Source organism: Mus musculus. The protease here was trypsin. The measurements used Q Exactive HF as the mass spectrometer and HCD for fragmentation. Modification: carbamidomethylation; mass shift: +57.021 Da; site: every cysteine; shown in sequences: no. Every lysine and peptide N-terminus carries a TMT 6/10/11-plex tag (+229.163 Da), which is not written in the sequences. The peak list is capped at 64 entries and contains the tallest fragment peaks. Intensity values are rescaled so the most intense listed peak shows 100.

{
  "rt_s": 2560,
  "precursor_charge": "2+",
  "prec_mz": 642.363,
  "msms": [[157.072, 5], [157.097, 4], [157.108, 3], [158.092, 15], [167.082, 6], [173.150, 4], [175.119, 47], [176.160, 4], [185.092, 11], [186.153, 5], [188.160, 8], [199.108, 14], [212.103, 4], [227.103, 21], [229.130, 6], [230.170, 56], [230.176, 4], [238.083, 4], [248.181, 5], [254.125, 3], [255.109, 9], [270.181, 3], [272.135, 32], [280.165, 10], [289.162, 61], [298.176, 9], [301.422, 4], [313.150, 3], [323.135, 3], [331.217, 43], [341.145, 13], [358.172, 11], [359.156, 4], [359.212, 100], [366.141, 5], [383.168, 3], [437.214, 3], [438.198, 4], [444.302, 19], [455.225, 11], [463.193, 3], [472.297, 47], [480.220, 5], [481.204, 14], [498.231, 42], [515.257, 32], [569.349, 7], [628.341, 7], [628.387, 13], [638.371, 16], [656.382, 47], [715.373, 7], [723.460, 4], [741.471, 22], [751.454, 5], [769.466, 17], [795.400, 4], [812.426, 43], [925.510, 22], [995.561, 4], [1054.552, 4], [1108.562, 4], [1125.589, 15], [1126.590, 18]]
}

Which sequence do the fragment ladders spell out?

For precursor m/z 642.363 and charge 2+: neutral mass 1282.711 Da.

y series, C-terminal end first, starting from the mass of water plus a proton (19.018):
y1 175.119: +156.101 = R
y2 289.162: +114.043 = N
y4 515.257: +226.095 = a gap that may be E + P (this step gives no order)
y5 628.341: +113.084 = L/I
y6 715.373: +87.032 = S
y7 812.426: +97.053 = P
y8 925.510: +113.084 = L/I
Subtract the last y ion from the whole peptide (MH+): 358.21 = E with the terminal +229.16

Start at 1.007 (a proton) and follow the b series from the N-terminus:
b1 359.212: +358.205 = E with the terminal +229.16
b2 472.297: +113.085 = L/I
b3 569.349: +97.052 = P
b4 656.382: +87.033 = S
b5 769.466: +113.084 = L/I
b7 995.561: +226.095 = a gap that may be E + P (this step gives no order)
Delta (MH+ - H2O - last b): 270.15 = a gap that may be N + R (this step gives no order)

These singly charged ions give only part of the sequence: ELPSL<226.095>NR. L stands for leucine or isoleucine, which have the same mass.

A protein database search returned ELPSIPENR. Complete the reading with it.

226.095: PE, 226.095 by calculation
Its calculated mass is 1282.708 Da, and the precursor gives 1282.711.

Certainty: firm, 99%
Identified fragments:
157.097	internal PS-CO
157.108	y1-H2O+
158.092	y1-NH3+
167.082	internal PS-H2O
175.119	y1+
185.092	internal PS
199.108	internal PE-CO
227.103	internal PE
230.170	tag ion
272.135	y2-NH3+
280.165	internal LPS-H2O
289.162	y2+
298.176	internal LPS
323.135	internal PEN-H2O
331.217	a1+
341.145	internal PEN
359.212	b1+
444.302	a2+
472.297	b2+
498.231	y4-NH3+
515.257	y4+
569.349	b3+
628.341	y5+
628.387	a4+
638.371	b4-H2O+
656.382	b4+
715.373	y6+
741.471	a5+
751.454	b5-H2O+
769.466	b5+
795.400	y7-NH3+
812.426	y7+
925.510	y8+
995.561	b7+